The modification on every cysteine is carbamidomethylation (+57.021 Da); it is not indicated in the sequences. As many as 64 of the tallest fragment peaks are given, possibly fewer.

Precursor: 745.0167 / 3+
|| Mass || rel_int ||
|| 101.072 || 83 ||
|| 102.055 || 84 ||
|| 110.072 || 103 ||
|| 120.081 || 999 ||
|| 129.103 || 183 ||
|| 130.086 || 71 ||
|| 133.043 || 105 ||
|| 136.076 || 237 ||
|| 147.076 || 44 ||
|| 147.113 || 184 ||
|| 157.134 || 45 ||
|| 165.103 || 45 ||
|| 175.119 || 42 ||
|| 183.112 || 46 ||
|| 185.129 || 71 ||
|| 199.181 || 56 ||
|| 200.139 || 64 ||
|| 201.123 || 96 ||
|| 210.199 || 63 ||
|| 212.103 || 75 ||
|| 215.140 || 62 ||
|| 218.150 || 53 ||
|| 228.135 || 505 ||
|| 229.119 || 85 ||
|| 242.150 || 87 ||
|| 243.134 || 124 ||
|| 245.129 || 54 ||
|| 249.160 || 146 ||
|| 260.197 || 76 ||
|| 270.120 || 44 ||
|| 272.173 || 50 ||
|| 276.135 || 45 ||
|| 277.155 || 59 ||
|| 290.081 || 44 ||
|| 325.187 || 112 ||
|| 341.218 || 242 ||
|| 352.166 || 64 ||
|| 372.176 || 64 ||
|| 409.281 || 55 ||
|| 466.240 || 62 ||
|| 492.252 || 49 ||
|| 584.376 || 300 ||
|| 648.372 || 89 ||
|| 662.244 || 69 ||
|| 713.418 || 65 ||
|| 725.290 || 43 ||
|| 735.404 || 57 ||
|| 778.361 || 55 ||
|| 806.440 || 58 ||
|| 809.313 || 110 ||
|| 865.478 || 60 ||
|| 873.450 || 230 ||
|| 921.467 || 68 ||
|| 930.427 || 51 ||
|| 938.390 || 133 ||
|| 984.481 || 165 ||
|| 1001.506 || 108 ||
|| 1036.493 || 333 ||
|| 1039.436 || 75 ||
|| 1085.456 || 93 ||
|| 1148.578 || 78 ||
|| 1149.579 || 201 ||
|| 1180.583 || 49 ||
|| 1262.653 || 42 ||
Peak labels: y1 at 147.113; y2 at 260.197; y5 at 584.376; y6 at 713.418; y7 at 873.450; y8 at 1001.506; y9 at 1148.578; b2 at 277.155; b6 at 778.361; b7 at 938.390; b8 at 1085.456; y1-H2O at 129.103; y1-NH3 at 130.086; y8-NH3 at 984.481; y8-H2O++ at 492.252; a2 at 249.160; int(NL-CO) at 200.139; int(PN) at 212.103; int(NL) at 228.135; int(FQ) at 276.135; int(EC) at 290.081; int(PNL) at 325.187; int(NLI) at 341.218; immonium Q at 101.072; immonium E at 102.055; immonium F at 120.081; immonium C(cam) at 133.043; immonium Y at 136.076
Peptide: YIKDEECFFQCEPNLIK 99%
Modified residues: only the fixed ones
Formula: C100H149N23O31S2
Monoisotopic mass: 2232.0231 Da
Bonds covered: 10 of 16

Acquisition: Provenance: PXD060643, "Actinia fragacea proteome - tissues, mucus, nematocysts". The sample analysed here came from Actinia fragacea. Experimental condition: extract: SDT buffer protein extract, trypsin digest. Digestion: trypsin. MS instrument: Q Exactive HF | fragmentation: HCD.